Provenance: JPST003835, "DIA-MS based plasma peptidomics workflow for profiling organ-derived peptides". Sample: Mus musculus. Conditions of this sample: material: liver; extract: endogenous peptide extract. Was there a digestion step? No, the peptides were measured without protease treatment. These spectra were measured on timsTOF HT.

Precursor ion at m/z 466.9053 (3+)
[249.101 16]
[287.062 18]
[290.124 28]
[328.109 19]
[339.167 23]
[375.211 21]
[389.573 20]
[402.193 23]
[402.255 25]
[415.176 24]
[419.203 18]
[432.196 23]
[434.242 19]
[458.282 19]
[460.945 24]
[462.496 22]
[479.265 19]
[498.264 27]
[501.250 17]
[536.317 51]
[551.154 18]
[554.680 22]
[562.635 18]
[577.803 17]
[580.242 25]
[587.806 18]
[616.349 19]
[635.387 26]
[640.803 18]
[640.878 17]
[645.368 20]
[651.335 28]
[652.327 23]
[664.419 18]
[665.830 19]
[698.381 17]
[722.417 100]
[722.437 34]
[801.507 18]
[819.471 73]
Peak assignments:
* 536.317 = y(4)
* 635.387 = y(5) +V
* 722.417 = y(6) +S
* 819.471 = y(7) +P
* 651.335 = y(11)^2+
* 580.242 = b(5)
* 432.196 = b(8)^2+ +PSV
* 577.803 = y(10)-H2O^2+
Putative peptide: PESEHPSVTLFR
Conf.: 90%
Runners-up: none in contention
Modified residues: none
Monoisotopic mass: 1397.6939 Da
Precursor error: +0.1 ppm
Explained intensity: 34%
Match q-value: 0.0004